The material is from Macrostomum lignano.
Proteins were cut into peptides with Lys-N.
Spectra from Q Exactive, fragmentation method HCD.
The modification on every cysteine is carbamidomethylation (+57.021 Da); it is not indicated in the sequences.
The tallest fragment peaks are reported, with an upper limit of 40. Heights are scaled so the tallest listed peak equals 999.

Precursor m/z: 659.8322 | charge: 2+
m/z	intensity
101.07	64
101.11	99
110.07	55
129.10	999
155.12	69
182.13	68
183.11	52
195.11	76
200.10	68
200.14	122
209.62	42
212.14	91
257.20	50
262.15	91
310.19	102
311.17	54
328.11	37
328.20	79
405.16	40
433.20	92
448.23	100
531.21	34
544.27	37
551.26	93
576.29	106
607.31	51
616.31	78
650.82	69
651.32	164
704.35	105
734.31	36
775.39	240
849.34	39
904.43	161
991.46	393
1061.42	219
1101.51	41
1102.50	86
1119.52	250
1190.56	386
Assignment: KAQSEAQQWRS
Posterior probability: 0.99
Modifications: none
Formula: C55H87N19O19
Precursor mass error: +5.5 ppm
Explained intensity: 61%
Bond coverage: 10 of 10
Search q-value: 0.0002
Measured neutral mass: 1317.650 Da
Order not shown by the fragments: none
Interpreted peaks: {"y8": 991.46, "y10": 1190.56, "y9": 1119.52, "y6": 775.39, "parent-NH3++": 651.32, "y7": 904.43, "b2": 200.14, "y4": 576.29, "y5": 704.35, "b3-H2O": 310.19, "y3": 448.23, "a1": 101.11, "y9-H2O++": 551.26, "y2": 262.15, "y9-NH3": 1102.50, "b3": 328.20, "parent-H2O++": 650.82, "AQ internal": 200.10, "b2-H2O": 182.13, "immonium Q": 101.07, "b3-NH3": 311.17, "b2-NH3": 183.11, "b10++": 607.31, "y9-H2O": 1101.51, "b5": 544.27}
Likely co-fragmented peptide: KKPDDWDERE [z=2] - b2 257.20, y3 433.20, y5 734.31, y6 849.34, y8 1061.42